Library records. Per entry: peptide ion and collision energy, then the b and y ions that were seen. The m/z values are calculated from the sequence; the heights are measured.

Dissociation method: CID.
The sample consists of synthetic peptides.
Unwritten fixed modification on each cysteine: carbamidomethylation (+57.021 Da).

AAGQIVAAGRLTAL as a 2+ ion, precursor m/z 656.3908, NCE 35
203.14 [41] y2,
304.19 [55] y3,
328.16 [82] b4,
417.27 [96] y4,
441.25 [205] b5,
448.26 [55] b10(2+),
492.81 [14] y10(2+),
504.80 [110] b11(2+),
540.31 [274] b6,
555.32 [1000] b12(2+),
556.84 [68] y11(2+),
573.37 [315] y5,
585.35 [110] y12(2+),
590.84 [575] b13(2+),
611.35 [315] b7,
620.87 [68] y13(2+),
630.39 [562] y6,
682.39 [288] b8,
701.43 [343] y7,
739.41 [68] b9,
772.47 [630] y8,
871.54 [562] y9,
895.51 [247] b10,
984.62 [164] y10,
1008.59 [260] b11,
1109.64 [247] b12,
1180.68 [14] b13

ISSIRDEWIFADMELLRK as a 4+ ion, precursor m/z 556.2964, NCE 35
201.12 [32] b2,
395.24 [21] y6(2+),
474.59 [11] y11(3+),
488.27 [21] y8(2+),
494.25 [11] b8(2+),
529.38 [11] y4,
561.80 [32] y9(2+),
618.34 [32] y10(2+),
645.68 [21] y15(3+),
703.70 [1000] y17(3+),
711.38 [11] y11(2+),
987.49 [21] b8

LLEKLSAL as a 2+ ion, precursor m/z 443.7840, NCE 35
132.10 [20] y1,
203.14 [30] y2,
227.18 [310] b2,
290.17 [10] y3,
356.22 [40] b3,
378.24 [40] b7(2+),
387.24 [30] y7(2+),
403.26 [20] y4,
484.31 [10] b4,
531.35 [80] y5,
597.40 [20] b5,
660.39 [1000] y6,
684.43 [50] b6,
755.47 [160] b7,
773.48 [70] y7

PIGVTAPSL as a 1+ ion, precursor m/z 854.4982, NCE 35
268.17 [57] b3,
316.19 [193] y3,
367.23 [136] b4,
387.22 [45] y4,
468.28 [114] b5,
488.27 [45] y5,
539.32 [1000] b6,
587.34 [11] y6,
636.37 [57] b7,
644.36 [68] y7,
723.40 [91] b8,
757.45 [11] y8

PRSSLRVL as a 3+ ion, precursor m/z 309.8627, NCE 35
127.58 [30] b2(2+),
132.10 [200] y1,
171.10 [40] b3(2+),
194.14 [20] y3(2+),
214.62 [120] b4(2+),
231.17 [130] y2,
250.68 [40] y4(2+),
254.16 [190] b2,
271.16 [60] b5(2+),
294.20 [190] y5(2+),
337.71 [20] y6(2+),
341.19 [40] b3,
349.21 [1000] b6(2+),
387.27 [590] y3,
398.74 [710] b7(2+),
415.76 [450] y7(2+),
428.23 [240] b4,
500.36 [250] y4,
541.31 [10] b5,
587.39 [40] y5

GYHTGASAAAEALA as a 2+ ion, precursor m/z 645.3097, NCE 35
203.14 [20] y2,
403.22 [10] y4,
474.26 [10] y5,
508.73 [50] b11(2+),
535.27 [70] y12(2+),
544.24 [260] b12(2+),
545.29 [120] y6,
587.26 [200] b6,
600.79 [1000] b13(2+),
616.80 [10] y13(2+),
745.33 [10] b8,
816.36 [30] b9,
887.40 [50] b10,
1016.44 [60] b11,
1087.48 [130] b12

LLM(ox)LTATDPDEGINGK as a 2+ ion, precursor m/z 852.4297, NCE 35
318.18 [150] y3,
374.21 [80] b3,
431.26 [10] y4,
487.29 [60] b4,
488.28 [90] y5,
588.34 [140] b5,
617.33 [70] y6,
659.38 [250] b6,
665.83 [10] y13(2+),
732.35 [40] y7,
739.35 [240] y14(2+),
760.43 [180] b7,
829.41 [1000] y8,
875.45 [270] b8,
944.43 [490] y9,
972.51 [30] b9,
1045.48 [640] y10,
1087.53 [40] b10,
1116.52 [500] y11,
1216.58 [70] b11,
1217.56 [280] y12,
1273.60 [10] b12,
1330.65 [120] y13,
1386.68 [190] b13,
1500.73 [60] b14,
1557.75 [20] b15

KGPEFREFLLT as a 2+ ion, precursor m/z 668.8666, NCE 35
233.15 [20] y2,
412.22 [20] b4,
422.72 [10] b7(2+),
496.25 [60] b8(2+),
552.80 [390] b9(2+),
559.29 [20] b5,
576.31 [30] y9(2+),
604.82 [20] y10(2+),
609.34 [1000] b10(2+),
715.39 [20] b6,
778.45 [30] y6,
844.43 [30] b7,
925.51 [90] y7,
991.50 [30] b8,
1104.58 [70] b9,
1151.61 [70] y9,
1208.63 [250] y10,
1217.67 [10] b10

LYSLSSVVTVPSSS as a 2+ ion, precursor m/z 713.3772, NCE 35
377.17 [700] y4,
476.24 [80] y5,
477.27 [40] b4,
564.30 [20] b5,
577.28 [170] y6,
651.33 [240] b6,
676.35 [220] y7,
750.40 [120] b7,
775.42 [20] y8,
849.47 [160] b8,
862.45 [20] y9,
949.48 [20] y10,
950.52 [90] b9,
1049.59 [1000] b10,
1233.67 [90] b12